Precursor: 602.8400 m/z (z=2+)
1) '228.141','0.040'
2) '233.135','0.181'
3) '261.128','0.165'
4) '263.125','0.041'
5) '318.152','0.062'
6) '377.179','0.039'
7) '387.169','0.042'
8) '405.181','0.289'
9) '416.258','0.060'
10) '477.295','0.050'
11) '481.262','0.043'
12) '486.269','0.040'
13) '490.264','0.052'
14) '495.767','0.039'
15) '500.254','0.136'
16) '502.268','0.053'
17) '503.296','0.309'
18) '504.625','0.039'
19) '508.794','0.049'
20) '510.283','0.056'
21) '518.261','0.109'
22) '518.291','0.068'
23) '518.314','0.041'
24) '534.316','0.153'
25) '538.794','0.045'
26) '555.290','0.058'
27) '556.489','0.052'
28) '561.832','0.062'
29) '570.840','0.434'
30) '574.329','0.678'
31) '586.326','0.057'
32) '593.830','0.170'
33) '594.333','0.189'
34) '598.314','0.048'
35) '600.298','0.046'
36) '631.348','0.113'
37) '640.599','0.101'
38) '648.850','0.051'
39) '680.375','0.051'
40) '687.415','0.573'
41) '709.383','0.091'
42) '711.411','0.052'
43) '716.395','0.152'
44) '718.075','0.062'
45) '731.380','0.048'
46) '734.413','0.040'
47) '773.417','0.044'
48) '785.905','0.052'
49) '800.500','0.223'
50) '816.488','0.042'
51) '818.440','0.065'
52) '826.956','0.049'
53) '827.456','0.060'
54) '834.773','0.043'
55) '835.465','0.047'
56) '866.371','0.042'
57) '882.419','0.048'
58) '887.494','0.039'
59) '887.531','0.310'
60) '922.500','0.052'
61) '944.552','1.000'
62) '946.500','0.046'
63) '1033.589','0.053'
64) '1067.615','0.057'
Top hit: IM[Dioxidation]QLLGDRVK (confidence 30%)
What each peak is: 574.33 (y5), 687.42 (y6), 800.50 (y7), 405.18 (b3), 518.26 (b4), 631.35 (b5), 387.17 (b3-H2O), 500.25 (b4-H2O), 593.83 (parent-H2O^2), 594.33 (parent-NH3^2)

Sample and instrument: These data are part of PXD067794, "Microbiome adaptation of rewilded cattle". The sample derives from Bos taurus. Sample details: material: feces; setting: rewilded free-ranging herd, forest and coastal foraging; extract: microbial cell protein, in-gel tryptic digest. The proteins underwent trypsin digestion. Mass spectrometer: timsTOF Pro.